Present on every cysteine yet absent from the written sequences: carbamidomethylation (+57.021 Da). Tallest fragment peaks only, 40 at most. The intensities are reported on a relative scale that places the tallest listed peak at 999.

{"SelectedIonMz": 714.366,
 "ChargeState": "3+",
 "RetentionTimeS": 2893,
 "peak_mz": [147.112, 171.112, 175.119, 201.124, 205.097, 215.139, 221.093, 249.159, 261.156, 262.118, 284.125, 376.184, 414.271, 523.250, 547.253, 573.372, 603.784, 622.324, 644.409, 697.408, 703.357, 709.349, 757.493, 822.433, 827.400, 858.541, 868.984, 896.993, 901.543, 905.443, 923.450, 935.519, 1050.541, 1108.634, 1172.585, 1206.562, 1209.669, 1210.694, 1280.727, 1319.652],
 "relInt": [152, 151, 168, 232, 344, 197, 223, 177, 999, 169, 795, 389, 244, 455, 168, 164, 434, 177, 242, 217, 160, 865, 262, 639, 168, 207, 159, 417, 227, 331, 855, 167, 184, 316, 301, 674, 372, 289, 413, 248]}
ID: YGLGSKDTTPADIISVFN[Deamidated]NK, strong, 90%; or YGLGSKDTTPADIISVFNN[Deamidated]K, very weak, 5%
The peaks do not settle the modification site.
Mods: deamidation on N18
Molecular formula: C95H149N23O33
Calculated mass: 2140.0688 Da
Matched intensity: 60%
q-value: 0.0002
Protein: Pyruvate:ferredoxin oxidoreductase (nifJ, B0MBA7)
Protein positions: 363-382
Taxon: Anaerostipes caccae
Observed mass: 2140.076 Da
Order not shown by the fragments: Y1-G2, L3-T9, P10-A11
Annotated peaks, taking the likeliest candidate: {"147.112": "y1 +K", "261.156": "y2 +N", "376.184": "y3 +N[Deamidated]", "523.250": "y4 +F", "622.324": "y5 +V", "709.349": "y6 +S", "822.433": "y7 +I", "935.519": "y8 +I", "1050.541": "y9 +D", "221.093": "b2 +YG", "923.450": "b9", "1206.562": "b12 +PAD", "603.784": "b12++", "1319.652": "b13 +I", "905.443": "b9-H2O", "171.112": "internal-GL", "201.124": "internal-IS", "284.125": "internal-PAD"}

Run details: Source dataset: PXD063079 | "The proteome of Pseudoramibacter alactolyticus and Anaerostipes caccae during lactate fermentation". Species listed for the study: Anaerostipes caccae and Pseudoramibacter alactolyticus. Mid-exponential cell pellets lysed by bead beating in deoxycholate/B-PER, TCA precipitation, reduction/alkylation, trypsin digestion, C18 tip cleanup; label-free nanoLC-MS/MS on Q Exactive, C18, positive mode, Top10 DDA. Experimental condition: material: cells; time: mid-exponential phase. Proteins were digested with trypsin. Mass spectrometer Q Exactive, fragmentation HCD.